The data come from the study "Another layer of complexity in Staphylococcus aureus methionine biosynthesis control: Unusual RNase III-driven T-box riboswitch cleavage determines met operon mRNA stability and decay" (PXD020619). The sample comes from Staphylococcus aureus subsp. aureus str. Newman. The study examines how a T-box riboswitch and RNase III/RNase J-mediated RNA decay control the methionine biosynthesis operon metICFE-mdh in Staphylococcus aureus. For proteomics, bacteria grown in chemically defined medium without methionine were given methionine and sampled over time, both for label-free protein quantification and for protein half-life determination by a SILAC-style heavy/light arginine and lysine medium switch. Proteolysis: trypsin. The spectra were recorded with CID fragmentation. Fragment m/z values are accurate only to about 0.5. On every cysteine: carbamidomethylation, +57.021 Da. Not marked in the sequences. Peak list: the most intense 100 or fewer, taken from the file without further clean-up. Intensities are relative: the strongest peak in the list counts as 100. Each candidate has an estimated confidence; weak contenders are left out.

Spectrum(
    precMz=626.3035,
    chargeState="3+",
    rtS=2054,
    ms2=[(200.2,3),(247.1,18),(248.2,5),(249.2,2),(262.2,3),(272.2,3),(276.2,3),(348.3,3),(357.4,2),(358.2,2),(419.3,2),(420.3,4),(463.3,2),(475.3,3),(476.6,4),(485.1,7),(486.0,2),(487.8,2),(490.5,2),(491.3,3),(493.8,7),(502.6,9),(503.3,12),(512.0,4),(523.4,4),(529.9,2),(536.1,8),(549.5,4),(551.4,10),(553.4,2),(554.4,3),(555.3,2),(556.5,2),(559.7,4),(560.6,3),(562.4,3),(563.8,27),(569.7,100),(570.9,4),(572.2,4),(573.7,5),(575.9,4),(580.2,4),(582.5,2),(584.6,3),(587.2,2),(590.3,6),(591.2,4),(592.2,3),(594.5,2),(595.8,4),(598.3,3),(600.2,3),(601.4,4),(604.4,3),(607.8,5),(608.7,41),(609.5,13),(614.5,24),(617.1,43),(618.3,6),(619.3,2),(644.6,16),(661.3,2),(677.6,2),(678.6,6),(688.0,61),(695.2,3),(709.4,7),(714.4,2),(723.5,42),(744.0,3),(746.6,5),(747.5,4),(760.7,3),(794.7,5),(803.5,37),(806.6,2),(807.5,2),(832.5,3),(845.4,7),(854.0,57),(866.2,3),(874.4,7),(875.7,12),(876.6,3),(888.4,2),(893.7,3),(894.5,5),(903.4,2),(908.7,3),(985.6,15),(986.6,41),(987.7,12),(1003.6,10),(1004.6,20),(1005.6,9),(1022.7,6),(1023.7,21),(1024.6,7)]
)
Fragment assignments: 553.4 is y5 | 709.4 is y7 | 608.7 is y12++ | 644.6 is y13++ | 688.0 is y14++ | 723.5 is y15++ | 803.5 is y16++ | 854.0 is y17++ | 569.7 is y17+++ | 272.2 is b3 | 503.3 is b5 | 590.3 is b6 | 661.3 is b7 | 563.8 is y17-H2O+++
What it could be:
1. GITCASAGNHAQGVAYTAK - 99%
Mods: only the fixed ones
Formula: C78H125N25O27S
Mass error: -0.6 ppm
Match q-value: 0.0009
Species: Staphylococcus aureus
Neutral mass: 1875.889 Da